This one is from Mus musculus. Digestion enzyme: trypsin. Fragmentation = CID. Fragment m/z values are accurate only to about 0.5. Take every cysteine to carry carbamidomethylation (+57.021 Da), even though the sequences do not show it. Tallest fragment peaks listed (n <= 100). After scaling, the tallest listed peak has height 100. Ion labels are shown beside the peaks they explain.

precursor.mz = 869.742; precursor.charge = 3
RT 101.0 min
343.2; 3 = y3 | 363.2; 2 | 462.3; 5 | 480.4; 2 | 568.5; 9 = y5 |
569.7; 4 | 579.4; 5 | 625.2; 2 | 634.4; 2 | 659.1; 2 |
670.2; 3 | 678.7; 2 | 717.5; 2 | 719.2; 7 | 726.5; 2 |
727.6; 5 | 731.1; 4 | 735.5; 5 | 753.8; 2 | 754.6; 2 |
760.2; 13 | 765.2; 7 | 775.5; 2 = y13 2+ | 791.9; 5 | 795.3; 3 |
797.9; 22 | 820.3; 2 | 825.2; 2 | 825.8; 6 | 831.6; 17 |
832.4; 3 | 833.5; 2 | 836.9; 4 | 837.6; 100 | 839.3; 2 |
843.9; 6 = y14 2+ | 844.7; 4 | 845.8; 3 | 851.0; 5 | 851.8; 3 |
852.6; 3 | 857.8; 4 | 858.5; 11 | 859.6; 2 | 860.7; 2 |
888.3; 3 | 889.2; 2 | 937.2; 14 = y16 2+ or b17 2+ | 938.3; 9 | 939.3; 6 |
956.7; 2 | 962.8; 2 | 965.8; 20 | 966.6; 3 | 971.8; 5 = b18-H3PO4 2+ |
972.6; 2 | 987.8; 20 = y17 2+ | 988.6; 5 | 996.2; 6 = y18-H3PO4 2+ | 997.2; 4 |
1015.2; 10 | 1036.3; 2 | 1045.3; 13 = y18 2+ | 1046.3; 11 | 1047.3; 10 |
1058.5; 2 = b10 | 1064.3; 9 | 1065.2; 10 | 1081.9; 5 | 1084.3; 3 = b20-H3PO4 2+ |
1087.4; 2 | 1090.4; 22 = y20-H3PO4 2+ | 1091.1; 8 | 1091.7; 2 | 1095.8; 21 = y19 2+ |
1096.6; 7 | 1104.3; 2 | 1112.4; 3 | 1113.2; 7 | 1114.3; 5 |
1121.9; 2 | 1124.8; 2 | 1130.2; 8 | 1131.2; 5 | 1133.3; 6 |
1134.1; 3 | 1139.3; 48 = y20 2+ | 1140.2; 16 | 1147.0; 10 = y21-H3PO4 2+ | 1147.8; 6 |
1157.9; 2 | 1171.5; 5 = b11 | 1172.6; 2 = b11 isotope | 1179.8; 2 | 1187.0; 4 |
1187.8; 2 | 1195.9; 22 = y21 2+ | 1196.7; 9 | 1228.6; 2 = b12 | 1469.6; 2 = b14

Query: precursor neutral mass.
It is 2606.204 Da, since (m/z − 1.00728) × 3 gives that value.

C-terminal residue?
Arginine (R)

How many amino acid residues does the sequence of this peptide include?
23 residues long.

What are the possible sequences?
  GCLSTDTGEHLGLQFQQS(ph)PKPAR (confidence 0.99)

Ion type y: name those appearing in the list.
y3, y5, y13, y14, y17, y18, y19, y20 and y21.

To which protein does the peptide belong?
Cysteine and glycine-rich protein 3 (Csrp3, P50462), residues 78 to 100.